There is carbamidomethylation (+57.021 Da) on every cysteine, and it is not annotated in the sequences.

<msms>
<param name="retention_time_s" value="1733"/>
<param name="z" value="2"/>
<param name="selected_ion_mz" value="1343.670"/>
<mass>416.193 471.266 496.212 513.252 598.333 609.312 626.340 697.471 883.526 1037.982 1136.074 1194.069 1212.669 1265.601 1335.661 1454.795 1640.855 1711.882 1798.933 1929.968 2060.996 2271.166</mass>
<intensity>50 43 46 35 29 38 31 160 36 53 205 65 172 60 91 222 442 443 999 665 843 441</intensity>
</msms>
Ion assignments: 697.471 (y6), 883.526 (y8), 1212.669 (y12), 1454.795 (y14), 1640.855 (y16), 1711.882 (y17), 1798.933 (y18), 1929.968 (y19), 2060.996 (y20), 2271.166 (y22), 1136.074 (y22++), 416.193 (b4), 513.252 (b5), 626.340 (b6), 609.312 (b6-NH3), 598.333 (a6)
Potential peptides:
1. MGINPIMMSAGELESGNAGEPAKLIR (fairly high, 90%)
Modifications: none; Molecular formula: C113H192N32O37S3; Theoretical neutral mass: 2685.3288 Da; Backbone bonds with an ion: 11 of 25; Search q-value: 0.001

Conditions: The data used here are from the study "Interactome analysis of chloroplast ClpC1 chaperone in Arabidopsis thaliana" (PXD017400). Source species: Arabidopsis thaliana. Recorded for this sample: material: rosette leaf, StrepTactin affinity eluate. The proteins were cleaved with trypsin. MS used: Q Exactive.